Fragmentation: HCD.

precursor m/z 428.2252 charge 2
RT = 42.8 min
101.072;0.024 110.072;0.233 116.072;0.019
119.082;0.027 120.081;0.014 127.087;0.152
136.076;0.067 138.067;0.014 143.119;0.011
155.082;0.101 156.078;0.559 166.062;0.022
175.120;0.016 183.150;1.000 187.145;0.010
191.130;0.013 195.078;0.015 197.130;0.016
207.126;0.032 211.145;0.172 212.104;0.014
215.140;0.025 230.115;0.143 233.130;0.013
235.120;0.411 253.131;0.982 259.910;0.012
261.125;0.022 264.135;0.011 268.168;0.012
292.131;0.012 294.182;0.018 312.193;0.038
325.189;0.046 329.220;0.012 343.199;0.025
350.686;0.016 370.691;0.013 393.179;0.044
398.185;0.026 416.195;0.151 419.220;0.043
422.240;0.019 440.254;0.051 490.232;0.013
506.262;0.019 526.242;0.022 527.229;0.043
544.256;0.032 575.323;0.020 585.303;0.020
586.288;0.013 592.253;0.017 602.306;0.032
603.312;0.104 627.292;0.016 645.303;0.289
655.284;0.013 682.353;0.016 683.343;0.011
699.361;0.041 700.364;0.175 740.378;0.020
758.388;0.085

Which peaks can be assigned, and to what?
[(101.07, "immonium Q"), (110.07, "immonium H"), (136.08, "immonium Y"), (138.07, "y1-18"), (156.08, "y1"), (183.15, "a2"), (187.15, "int(IT-28)"), (197.13, "int(IT-18)"), (211.15, "b2"), (212.10, "int(TQ-18)"), (215.14, "int(IT)"), (230.12, "int(TQ)"), (233.13, "int(YP-28)"), (235.12, "y2-18"), (253.13, "y2"), (261.13, "int(YP)"), (264.14, "int(QY-28)"), (292.13, "int(QY)"), (294.18, "b3-18"), (312.19, "b3"), (325.19, "int(ITQ-18)"), (343.20, "int(ITQ)"), (370.69, "y6-18^2+"), (393.18, "int(TQY)"), (398.19, "y3-18"), (416.20, "y3"), (419.22, "precursor-18^2+"), (422.24, "b4-18"), (440.25, "b4"), (490.23, "int(TQYP)"), (506.26, "int(ITQY)"), (526.24, "y4-18"), (527.23, "y4-17"), (544.26, "y4"), (575.32, "a5"), (585.30, "b5-18"), (586.29, "b5-17"), (603.31, "b5"), (627.29, "y5-18"), (645.30, "y5"), (682.35, "b6-18"), (683.34, "b6-17"), (700.36, "b6"), (740.38, "y6-18"), (758.39, "y6")]

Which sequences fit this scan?
PITQYPH
How sure: 99%
Competing matches: none found

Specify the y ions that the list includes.
y1, y2, y3, y4, y5 and y6.

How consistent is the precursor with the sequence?
The calculated m/z is 428.2216, so the error is +8.4 ppm.

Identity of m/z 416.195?
The ion at m/z 416.195 is y3, corresponding to the last 3 residues (YPH), charge 1+.

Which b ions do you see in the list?
b2, b3, b4, b5 and b6.